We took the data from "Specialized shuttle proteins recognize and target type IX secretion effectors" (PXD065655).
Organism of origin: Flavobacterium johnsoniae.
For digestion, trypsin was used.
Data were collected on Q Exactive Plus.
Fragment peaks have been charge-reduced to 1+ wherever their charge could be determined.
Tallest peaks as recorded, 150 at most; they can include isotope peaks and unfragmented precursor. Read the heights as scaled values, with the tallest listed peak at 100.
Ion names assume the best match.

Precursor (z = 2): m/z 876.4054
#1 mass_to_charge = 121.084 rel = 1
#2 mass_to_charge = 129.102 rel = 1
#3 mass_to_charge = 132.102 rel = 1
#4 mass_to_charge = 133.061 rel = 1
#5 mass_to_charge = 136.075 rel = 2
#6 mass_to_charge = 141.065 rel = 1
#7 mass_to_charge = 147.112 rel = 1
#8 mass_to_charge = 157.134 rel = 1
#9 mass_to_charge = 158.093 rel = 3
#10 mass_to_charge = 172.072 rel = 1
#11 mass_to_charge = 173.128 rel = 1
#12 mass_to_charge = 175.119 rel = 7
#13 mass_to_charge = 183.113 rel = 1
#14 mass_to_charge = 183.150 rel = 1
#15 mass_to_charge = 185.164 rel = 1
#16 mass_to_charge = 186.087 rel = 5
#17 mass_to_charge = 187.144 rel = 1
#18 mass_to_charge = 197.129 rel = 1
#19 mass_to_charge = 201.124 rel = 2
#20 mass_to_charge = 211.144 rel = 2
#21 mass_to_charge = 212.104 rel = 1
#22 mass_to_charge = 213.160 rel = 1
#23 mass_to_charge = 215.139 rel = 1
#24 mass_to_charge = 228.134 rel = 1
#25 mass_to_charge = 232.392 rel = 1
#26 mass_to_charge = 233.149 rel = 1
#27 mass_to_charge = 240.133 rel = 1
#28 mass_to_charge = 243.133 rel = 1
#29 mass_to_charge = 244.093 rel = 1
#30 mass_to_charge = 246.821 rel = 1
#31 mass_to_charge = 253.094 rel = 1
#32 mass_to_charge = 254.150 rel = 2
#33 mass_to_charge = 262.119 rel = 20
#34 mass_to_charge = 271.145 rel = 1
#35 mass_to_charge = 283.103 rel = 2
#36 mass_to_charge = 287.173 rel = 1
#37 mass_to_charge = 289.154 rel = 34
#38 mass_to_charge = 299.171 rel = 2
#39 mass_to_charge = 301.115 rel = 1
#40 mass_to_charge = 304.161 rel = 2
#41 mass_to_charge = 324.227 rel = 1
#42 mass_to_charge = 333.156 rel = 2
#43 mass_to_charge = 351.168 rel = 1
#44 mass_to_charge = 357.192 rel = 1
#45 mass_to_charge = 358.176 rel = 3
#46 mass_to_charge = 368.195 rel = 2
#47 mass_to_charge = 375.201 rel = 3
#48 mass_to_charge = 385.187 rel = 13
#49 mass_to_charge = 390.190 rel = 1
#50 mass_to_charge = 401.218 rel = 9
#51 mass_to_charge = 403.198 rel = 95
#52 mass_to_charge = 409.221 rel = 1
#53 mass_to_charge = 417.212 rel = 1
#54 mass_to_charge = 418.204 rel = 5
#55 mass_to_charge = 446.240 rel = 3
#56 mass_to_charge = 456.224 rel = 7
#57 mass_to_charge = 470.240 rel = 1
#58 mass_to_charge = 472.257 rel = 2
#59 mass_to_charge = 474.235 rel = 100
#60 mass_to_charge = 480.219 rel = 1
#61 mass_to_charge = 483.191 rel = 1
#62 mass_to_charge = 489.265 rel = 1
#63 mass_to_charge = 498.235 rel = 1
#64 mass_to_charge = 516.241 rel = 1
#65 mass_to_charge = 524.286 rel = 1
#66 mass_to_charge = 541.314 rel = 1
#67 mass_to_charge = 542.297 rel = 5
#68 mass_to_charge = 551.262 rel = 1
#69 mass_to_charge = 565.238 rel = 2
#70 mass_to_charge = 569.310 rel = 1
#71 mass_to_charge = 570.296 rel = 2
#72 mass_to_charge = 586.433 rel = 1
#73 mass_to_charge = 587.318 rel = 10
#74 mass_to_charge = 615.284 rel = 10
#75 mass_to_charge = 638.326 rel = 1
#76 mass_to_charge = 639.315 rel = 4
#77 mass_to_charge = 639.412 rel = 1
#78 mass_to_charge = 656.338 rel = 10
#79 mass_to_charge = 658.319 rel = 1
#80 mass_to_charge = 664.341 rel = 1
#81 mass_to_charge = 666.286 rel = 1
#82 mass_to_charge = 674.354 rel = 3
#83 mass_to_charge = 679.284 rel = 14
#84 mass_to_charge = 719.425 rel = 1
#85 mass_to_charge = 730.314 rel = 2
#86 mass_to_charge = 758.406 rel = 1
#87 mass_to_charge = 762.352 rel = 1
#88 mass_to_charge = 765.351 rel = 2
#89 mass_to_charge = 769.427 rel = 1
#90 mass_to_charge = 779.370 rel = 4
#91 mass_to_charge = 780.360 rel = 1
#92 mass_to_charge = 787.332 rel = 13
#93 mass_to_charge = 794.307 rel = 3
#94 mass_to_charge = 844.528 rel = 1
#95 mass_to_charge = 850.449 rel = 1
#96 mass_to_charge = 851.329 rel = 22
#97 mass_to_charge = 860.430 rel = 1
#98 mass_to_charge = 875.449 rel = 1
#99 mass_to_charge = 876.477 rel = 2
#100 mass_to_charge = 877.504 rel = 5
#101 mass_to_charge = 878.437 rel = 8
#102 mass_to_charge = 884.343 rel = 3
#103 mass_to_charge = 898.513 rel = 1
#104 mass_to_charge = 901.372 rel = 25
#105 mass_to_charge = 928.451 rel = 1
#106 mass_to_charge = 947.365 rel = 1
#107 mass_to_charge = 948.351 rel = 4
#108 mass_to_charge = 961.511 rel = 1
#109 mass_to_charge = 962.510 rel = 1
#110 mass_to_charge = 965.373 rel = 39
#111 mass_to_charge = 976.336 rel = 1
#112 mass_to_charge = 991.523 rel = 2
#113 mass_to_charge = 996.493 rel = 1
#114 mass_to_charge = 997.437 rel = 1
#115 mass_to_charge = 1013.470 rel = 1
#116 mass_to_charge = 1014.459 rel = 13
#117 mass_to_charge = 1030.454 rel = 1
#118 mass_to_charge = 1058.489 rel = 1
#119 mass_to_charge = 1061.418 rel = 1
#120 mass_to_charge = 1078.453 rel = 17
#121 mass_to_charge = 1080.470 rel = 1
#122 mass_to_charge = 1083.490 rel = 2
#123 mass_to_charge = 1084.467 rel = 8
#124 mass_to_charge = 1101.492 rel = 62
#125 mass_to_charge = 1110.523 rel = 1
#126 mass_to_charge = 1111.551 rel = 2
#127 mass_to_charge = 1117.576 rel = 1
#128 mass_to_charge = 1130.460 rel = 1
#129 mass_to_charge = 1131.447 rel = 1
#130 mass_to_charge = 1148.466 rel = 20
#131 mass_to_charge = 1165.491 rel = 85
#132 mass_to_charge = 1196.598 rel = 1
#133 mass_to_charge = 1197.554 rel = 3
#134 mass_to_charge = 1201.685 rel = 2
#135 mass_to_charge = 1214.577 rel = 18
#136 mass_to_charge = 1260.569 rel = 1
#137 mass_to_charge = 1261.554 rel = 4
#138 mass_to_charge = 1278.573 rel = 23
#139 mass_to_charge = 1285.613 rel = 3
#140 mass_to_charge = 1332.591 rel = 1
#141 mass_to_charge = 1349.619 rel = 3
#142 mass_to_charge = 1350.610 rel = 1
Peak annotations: 175.119 = y1 | 304.161 = y2 | 418.204 = y3 | 565.238 = y4 | 679.284 = y5 | 794.307 = y6 | 851.329 = y7 | 965.373 = y8 | 483.191 = y8++ | 1078.453 = y9 | 1165.491 = y10 | 1278.573 = y11 | 1349.619 = y12 | 289.154 = b2 | 403.198 = b3 | 474.235 = b4 | 587.318 = b5 | 674.354 = b6 | 158.093 = y1-NH3 | 615.284 = y5-CH4SO | 730.314 = y6-CH4SO | 787.332 = y7-CH4SO | 901.372 = y8-CH4SO | 947.365 = y8-H2O | 948.351 = y8-NH3 | 1014.459 = y9-CH4SO | 1101.492 = y10-CH4SO | 1148.466 = y10-NH3 | 1214.577 = y11-CH4SO | 1260.569 = y11-H2O | 1261.554 = y11-NH3 | 1285.613 = y12-CH4SO | 1332.591 = y12-NH3 | 271.145 = b2-H2O | 385.187 = b3-H2O | 456.224 = b4-H2O | 569.310 = b5-H2O | 570.296 = b5-NH3 | 656.338 = b6-H2O | 769.427 = b7-H2O | 375.201 = a3 | 446.240 = a4 | 172.072 = internal NG | 173.128 = internal IS-CO | 183.113 = internal IS-H2O | 186.087 = internal NA | 201.124 = internal IS | 228.134 = internal LN | 244.093 = internal NE | 262.119 = internal FN | 299.171 = internal NAI | 333.156 = internal FNA | 1350.610 = y12 isotope
Putative IDs:
1) [Formyl]-IFNAISLNGDNM[Oxidation]NER (confidence 0.85)
2) something else (confidence 0.15)
Modified residues: formylation on the N-terminus and oxidation on M12
Formula: C72H114N22O27S
Intensity explained: 84%
Cleavages seen: 13 of 14
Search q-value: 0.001
Protein's organism: Flavobacterium johnsoniae
Observed mass: 1750.796 Da
Residues whose order the peaks leave open: I1-F2